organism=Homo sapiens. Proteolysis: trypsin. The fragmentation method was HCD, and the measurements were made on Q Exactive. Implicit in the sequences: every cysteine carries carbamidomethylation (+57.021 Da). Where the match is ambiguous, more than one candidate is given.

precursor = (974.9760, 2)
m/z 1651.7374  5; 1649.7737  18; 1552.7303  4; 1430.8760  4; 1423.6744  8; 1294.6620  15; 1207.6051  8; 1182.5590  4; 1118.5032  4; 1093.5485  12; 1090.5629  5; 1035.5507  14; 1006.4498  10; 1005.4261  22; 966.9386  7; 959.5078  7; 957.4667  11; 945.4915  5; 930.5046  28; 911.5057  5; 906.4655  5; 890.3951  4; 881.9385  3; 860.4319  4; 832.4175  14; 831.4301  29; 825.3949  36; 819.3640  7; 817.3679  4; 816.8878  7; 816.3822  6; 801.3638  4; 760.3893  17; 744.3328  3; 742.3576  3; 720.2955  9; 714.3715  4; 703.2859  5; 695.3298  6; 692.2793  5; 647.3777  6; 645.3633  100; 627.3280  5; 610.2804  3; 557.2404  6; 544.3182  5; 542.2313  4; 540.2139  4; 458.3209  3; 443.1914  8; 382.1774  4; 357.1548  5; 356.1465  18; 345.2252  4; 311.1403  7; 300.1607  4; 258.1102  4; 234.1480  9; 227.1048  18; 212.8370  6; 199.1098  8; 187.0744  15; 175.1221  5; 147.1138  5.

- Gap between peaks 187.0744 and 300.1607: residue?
  The spacing of 113.0863 matches leucine or isoleucine (L/I), whose residue mass is 113.0841.

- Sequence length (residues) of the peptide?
  Number of residues: 19.

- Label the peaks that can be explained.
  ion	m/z
y1	147.1138
y2	234.1480
y7	645.3633
y8	760.3893
y9	831.4301
y10	930.5046
y11	1093.5485
y12	1207.6051
y13	1294.6620
y14	1423.6744
y15	1552.7303
y16	1649.7737
y16^2	825.3949
y17^2	881.9385
b2	187.0744
b3	300.1607
b10	1118.5032
y16-18^2	816.3822
y16-17^2	816.8878
int(PE-28)	199.1098
int(PE)	227.1048
int(PEE)	356.1465
int(PEESNY)	720.2955

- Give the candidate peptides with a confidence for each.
  GEIPEESNYVADPGGSLSK
Confidence in the match: 99%

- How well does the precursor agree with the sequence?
  The theoretical m/z is 974.9604, which gives an error of +16.0 ppm.

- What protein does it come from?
  Zinc finger and BTB domain-containing protein 38 (ZBTB38, Q8NAP3), residues 786 to 804.

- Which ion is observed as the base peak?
  That peak, m/z 645.3633, is y7: the last 7 residues (PGGSLSK), charge 1+.